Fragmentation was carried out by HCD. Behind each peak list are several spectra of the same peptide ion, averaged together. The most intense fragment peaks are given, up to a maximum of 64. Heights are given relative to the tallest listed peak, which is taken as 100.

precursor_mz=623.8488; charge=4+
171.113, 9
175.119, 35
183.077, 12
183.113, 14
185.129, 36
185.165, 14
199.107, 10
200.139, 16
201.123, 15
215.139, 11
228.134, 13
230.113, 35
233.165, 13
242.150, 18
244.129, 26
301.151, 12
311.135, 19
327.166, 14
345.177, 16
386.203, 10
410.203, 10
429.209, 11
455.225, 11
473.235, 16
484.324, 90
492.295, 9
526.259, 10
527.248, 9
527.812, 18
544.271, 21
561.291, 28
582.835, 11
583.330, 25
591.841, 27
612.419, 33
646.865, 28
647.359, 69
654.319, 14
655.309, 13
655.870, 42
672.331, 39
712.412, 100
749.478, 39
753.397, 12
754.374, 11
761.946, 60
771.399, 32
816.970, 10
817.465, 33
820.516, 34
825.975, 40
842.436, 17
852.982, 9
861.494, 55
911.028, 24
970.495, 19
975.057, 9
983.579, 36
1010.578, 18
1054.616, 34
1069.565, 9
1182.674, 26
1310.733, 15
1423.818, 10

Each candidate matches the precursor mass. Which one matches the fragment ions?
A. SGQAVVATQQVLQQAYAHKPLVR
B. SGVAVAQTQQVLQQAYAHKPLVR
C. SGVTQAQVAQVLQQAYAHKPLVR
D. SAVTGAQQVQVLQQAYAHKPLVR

Candidate C: SGVTQAQVAQVLQQAYAHKPLVR. Matched fragment ions of the b and y series: 20 for A, 21 for B, 28 for C and 20 for D.

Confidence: 0.99
Identified fragments:
171.113: VA internal
175.119: y1
183.113: VT-H2O internal
200.139: QV-CO internal
201.123: VT internal
228.134: QV internal
230.113: TQ internal
242.150: LQ internal
244.129: b3
301.151: TQA internal
327.166: b4-H2O
345.177: b4
386.203: GVTQ internal
429.209: TQAQ internal
455.225: b5-H2O
473.235: b5
484.324: y4
492.295: y8++
526.259: b6-H2O
527.248: b6-NH3
527.812: y9++
544.271: b6
583.330: y10-NH3++
591.841: y10++
612.419: y5
647.359: y11-NH3++
654.319: b7-H2O
655.309: b7-NH3
655.870: y11++
672.331: b7
712.412: y12++
749.478: y6
754.374: b8-NH3
761.946: y13++
771.399: b8
817.465: y14-NH3++
820.516: y7
825.975: y14++
842.436: b9
852.982: y15-NH3++
861.494: y15++
911.028: y16++
970.495: b10
975.057: y17++
983.579: y8
1010.578: y18++
1054.616: y9
1069.565: b11
1423.818: y12